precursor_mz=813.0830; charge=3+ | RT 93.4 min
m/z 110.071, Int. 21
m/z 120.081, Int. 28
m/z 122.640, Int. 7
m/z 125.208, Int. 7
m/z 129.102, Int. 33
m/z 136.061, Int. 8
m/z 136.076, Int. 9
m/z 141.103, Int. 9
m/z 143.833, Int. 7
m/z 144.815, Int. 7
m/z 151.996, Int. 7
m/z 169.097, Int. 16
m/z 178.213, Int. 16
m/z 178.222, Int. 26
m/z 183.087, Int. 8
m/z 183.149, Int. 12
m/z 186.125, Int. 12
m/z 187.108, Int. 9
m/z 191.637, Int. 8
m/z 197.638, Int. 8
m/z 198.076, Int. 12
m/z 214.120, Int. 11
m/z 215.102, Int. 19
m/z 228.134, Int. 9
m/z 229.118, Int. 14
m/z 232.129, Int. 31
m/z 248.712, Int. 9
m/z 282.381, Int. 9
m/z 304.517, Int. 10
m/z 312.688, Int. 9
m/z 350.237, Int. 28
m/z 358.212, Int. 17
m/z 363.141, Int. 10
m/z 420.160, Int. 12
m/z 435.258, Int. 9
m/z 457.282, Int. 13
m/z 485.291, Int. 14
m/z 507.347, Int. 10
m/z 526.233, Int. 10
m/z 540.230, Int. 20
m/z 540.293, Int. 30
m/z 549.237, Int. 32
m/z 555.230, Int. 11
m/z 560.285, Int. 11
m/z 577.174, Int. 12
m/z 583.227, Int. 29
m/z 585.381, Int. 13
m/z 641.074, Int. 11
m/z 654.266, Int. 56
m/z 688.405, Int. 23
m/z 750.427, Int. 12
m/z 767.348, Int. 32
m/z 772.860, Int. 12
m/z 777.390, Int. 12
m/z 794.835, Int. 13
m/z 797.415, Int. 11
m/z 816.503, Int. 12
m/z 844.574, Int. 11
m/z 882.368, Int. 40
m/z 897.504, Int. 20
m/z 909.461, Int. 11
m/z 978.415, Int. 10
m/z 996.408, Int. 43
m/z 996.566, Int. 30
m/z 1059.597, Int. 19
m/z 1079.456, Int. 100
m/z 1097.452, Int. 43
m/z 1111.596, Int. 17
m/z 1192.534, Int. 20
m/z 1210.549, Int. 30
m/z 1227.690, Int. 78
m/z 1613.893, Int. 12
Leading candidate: [-17.0265]-QNHGYALDNTLPAGWKPLFVNV, 99%
PTMs: cyclisation to pyroglutamate on the N-terminus
Theoretical neutral mass: 2436.2226 Da
Precursor mass error: +1.9 ppm
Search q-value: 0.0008
Protein match: Carbamoyl-phosphate synthase [ammonia], mitochondrial (CPS1, P31327)
Organism: Homo sapiens
Fragment ions:
* 110.07 = Imm-H
* 120.08 = Imm-F
* 136.08 = Imm-Y
* 141.10 = internal PA-CO
* 169.10 = internal PA
* 214.12 = y2-H2O+
* 215.10 = y2-NH3+
* 229.12 = internal LD
* 232.13 = y2+
* 358.21 = internal PLF
* 363.14 = b3+
* 420.16 = b4+
* 457.28 = internal PLFV
* 540.23 = b10-H2O++
* 540.29 = internal PAGWK
* 549.24 = b10++
* 555.23 = a5+
* 583.23 = b5+
* 654.27 = b6+
* 688.41 = y6+
* 767.35 = b7+
* 816.50 = y7+
* 882.37 = b8+
* 978.42 = b9-H2O+
* 996.41 = b9+
* 1059.60 = y9+
* 1079.46 = b10-H2O+
* 1097.45 = b10+
* 1192.53 = b11-H2O+
* 1210.55 = b11+
* 1227.69 = y11+

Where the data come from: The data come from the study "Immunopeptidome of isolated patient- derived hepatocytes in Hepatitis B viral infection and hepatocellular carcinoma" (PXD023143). The sample derives from Homo sapiens. Recorded for this sample: extract: HLA-I bound peptides (immunoprecipitation). No digest: the peptides were measured without adding a protease. The instrument in this experiment was Orbitrap Fusion Lumos; ions were fragmented by HCD.